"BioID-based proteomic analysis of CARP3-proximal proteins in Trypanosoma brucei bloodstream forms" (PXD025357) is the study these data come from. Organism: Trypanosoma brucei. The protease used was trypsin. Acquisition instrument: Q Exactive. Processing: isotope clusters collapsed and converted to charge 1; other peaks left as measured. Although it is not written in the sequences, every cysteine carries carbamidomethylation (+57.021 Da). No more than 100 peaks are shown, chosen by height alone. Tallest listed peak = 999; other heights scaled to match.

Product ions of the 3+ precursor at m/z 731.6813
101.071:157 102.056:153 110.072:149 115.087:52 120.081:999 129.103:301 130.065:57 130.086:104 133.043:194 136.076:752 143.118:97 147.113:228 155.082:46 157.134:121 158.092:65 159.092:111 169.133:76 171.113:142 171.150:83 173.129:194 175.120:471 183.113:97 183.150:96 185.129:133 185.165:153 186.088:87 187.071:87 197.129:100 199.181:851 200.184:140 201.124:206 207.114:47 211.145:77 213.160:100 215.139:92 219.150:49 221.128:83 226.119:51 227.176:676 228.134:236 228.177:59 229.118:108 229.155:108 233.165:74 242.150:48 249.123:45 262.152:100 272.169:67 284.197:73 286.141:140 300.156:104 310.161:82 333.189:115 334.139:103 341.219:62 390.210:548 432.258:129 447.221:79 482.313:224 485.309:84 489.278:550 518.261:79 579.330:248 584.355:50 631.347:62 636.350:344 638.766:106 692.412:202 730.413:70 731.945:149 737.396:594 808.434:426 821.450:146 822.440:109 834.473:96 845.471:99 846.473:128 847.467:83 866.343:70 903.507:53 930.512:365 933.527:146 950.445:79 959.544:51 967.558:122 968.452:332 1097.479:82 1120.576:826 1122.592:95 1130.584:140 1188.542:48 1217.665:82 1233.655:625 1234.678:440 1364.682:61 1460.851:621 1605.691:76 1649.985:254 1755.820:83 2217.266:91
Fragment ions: 102.056 (imm. E), 120.081 (imm. F), 133.043 (imm. C(cam)), 143.118 (a2), 158.092 (y1-NH3), 171.113 (b2), 175.120 (y1), 300.156 (b3), 310.161 (y6-NH3++), 333.189 (y3), 334.139 (internal GEF), 390.210 (y4), 447.221 (b4), 489.278 (y5), 631.347 (b6), 636.350 (y6), 737.396 (y7), 808.434 (y8), 950.445 (y9-H2O)
Possible sequences:
#1 IGEFLAEGSSSFCATFVGGTR (confidence 99%)
Molecular formula: C96H145N25O32S | Precursor error: +0.6 ppm | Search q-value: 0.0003 | Protein's organism: Trypanosoma brucei | Precursor neutral mass: 2192.022 Da | Residues the ladder does not order: I1-G2, L5-A6, E7-C13, G19-T20